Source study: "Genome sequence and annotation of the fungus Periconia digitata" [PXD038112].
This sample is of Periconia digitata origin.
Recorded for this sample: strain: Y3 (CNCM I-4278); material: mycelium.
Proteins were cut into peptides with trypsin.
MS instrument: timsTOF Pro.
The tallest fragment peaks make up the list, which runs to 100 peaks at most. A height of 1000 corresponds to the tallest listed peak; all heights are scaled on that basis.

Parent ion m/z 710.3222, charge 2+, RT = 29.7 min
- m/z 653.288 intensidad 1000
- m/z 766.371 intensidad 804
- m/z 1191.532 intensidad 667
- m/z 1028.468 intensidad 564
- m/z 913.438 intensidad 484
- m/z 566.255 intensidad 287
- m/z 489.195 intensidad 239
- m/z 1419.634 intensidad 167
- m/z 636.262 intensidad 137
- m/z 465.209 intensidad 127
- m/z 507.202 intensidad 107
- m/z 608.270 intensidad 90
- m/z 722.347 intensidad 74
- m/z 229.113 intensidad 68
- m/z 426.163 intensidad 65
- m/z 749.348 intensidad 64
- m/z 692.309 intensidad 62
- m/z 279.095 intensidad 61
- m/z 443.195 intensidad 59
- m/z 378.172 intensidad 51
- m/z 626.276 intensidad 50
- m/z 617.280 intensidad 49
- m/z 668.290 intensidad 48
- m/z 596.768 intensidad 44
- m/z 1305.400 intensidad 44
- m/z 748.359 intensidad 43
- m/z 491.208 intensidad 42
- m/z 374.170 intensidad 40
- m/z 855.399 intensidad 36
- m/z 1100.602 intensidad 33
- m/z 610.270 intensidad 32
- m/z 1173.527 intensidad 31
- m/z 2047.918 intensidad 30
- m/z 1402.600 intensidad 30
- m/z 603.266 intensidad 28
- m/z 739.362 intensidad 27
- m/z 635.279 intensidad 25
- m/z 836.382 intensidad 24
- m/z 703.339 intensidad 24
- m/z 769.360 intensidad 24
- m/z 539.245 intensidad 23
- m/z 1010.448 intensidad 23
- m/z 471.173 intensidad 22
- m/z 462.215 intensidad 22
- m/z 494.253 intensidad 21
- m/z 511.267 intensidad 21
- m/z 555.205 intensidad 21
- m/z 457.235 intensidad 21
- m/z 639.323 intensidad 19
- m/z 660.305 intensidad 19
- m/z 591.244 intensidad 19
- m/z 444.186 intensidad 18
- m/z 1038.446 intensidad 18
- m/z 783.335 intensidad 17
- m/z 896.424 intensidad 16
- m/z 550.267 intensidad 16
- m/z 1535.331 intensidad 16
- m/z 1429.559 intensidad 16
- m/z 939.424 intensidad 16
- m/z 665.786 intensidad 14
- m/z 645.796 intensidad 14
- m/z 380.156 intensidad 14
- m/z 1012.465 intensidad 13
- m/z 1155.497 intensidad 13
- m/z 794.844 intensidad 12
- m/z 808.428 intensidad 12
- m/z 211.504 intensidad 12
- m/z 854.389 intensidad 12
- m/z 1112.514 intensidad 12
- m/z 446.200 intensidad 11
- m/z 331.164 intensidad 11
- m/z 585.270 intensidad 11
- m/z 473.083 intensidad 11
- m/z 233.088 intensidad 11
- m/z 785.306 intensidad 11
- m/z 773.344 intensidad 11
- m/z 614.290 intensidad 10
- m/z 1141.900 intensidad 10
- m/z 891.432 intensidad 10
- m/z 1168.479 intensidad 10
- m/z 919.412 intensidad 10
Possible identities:
- EVYDFLSTSC(+57.02)AK (99%)
Modified residues: carbamidomethylation on C10
Theoretical neutral mass: 1418.6388 Da
Precursor error: -6.3 ppm
Explained intensity: 79%
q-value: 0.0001
Protein match: Aconitate hydratase, mitochondrial (PDIGIT_LOCUS11642, A0A9W4UKW9)
Protein positions: 149-160
Fragment ions: 653.288 = y6+; 766.371 = y7+; 1191.532 = y10+; 1028.468 = y9+; 913.438 = y8+; 566.255 = y5+; 489.195 = b4-H2O+; 1419.634 = precursor+; 636.262 = b5-H2O+; 465.209 = y4+; 507.202 = b4+; 229.113 = b2+; 426.163 = internal YDF; 749.348 = b6-H2O+; 279.095 = internal YD; 378.172 = y3+; 748.359 = y7-H2O+; 374.170 = b3-H2O+; 1173.527 = y10-H2O+; 635.279 = y6-H2O+; 836.382 = b7-H2O+; 539.245 = internal YDFL; 1010.448 = y9-H2O+; 896.424 = y8-NH3+; 645.796 = y11++; 854.389 = b7+